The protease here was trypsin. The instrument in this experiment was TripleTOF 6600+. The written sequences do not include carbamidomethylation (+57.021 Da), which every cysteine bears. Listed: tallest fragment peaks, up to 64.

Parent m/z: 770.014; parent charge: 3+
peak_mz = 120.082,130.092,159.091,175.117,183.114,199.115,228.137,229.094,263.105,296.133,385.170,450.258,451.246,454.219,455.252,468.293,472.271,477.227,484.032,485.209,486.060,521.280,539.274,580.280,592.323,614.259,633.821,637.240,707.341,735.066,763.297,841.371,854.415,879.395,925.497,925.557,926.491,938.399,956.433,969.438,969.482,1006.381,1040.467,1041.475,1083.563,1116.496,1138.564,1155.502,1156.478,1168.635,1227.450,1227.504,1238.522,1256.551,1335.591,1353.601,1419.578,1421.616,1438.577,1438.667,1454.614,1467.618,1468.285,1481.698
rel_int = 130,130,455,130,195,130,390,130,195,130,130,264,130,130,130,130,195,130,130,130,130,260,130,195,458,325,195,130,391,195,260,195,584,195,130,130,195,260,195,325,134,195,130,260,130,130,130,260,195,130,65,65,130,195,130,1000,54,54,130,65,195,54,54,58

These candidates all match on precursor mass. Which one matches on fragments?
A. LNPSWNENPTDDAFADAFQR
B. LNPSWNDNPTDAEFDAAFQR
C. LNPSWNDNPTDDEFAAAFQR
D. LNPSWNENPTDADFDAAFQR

Choose D, LNPSWNENPTDADFDAAFQR.

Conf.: 99%
Fragment assignments: {"y1": 175.117, "y4": 521.280, "y5": 592.323, "y6": 707.341, "y7": 854.415, "y8": 969.438, "y9": 1040.467, "y10": 1155.502, "y11": 1256.551, "y12": 1353.601, "b2": 228.137, "b7": 841.371, "b13": 1454.614, "y11-H2O": 1238.522, "y12-H2O": 1335.591, "b5-H2O": 580.280, "b8-NH3": 938.399, "int PTDA": 385.170, "int NPSW": 485.209, "immonium F": 120.082, "immonium W": 159.091}